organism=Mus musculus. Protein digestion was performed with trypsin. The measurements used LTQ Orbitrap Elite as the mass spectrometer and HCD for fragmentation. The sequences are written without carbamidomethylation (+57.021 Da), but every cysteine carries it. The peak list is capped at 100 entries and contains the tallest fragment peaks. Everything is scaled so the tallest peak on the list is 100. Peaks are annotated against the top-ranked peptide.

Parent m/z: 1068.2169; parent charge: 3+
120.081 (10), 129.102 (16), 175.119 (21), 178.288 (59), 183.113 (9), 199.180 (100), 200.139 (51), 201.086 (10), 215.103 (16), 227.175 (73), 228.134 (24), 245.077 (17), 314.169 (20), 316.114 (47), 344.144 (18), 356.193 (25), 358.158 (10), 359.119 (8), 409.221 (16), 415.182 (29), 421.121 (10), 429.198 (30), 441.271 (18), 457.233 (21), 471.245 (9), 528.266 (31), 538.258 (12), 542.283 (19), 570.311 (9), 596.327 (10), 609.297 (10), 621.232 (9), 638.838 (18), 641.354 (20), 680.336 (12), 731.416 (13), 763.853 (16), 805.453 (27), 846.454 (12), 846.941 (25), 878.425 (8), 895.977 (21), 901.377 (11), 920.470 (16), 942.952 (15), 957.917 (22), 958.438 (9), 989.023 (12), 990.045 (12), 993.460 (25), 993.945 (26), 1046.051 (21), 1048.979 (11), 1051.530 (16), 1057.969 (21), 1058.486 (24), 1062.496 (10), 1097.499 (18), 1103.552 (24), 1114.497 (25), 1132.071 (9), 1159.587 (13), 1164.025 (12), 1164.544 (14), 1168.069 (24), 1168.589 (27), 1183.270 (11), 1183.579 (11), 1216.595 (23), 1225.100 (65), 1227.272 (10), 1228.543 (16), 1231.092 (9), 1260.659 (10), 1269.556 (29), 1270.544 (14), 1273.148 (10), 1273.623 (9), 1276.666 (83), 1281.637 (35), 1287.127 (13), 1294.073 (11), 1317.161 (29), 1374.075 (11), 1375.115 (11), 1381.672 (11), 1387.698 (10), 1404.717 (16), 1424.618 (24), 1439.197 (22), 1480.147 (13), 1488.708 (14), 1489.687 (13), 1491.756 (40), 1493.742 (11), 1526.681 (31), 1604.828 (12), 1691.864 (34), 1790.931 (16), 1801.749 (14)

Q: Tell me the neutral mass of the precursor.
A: 3201.629 Da = 3 × (m/z − 1.00728).

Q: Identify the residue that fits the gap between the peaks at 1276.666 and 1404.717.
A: The two peaks differ by 128.051; this matches glutamine (Q), residue mass 128.059.

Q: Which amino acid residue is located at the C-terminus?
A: Arginine [R].

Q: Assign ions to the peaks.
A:
y1 +R	175.119
y6	805.453
y7 +D	920.470
y8 +M	1051.530
y10 +PK	1276.666
y10++	638.838
y11 +Q	1404.717
y12 +S	1491.756
y13 +L	1604.828
y14 +S	1691.864
y14++	846.454
y15 +V	1790.931
y15++	895.977
y17++ +SV	989.023
y18++ +N	1046.051
y19++ +D	1103.552
y20++ +E	1168.069
y21++ +N	1225.100
y22++ +I	1281.637
y23++ +A	1317.161
y24++ +E	1381.672
y25++ +D	1439.197
y26++ +V	1488.708
b2 +LI	227.175
b4 +VD	441.271
b5 +E	570.311
b6 +A	641.354
y11-NH3	1387.698
y20-NH3++	1159.587
y21-NH3++	1216.595
y22-NH3++	1273.148
b14-H2O	1493.742
a2	199.180
int EA	201.086
int VD	215.103
int DE	245.077
int EAI	314.169
int DEA	316.114
int VDE	344.144
int DEL	358.158
int NED	359.119
int VDEA	415.182
int DEAI	429.198
imm F	120.081

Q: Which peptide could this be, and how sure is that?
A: LIVDEAINEDNSVVSLSQPKMDELQLFR, 99%
Likely interfering peptide: NLQTCMEVLEALCDGSLGDCKEAAEAYR (3+, m/z 1068.48): b2 228.134, b3 356.193, y4 538.258, y5 609.297, y6 680.336, y9 1097.499, y14 1526.681, y16 1801.749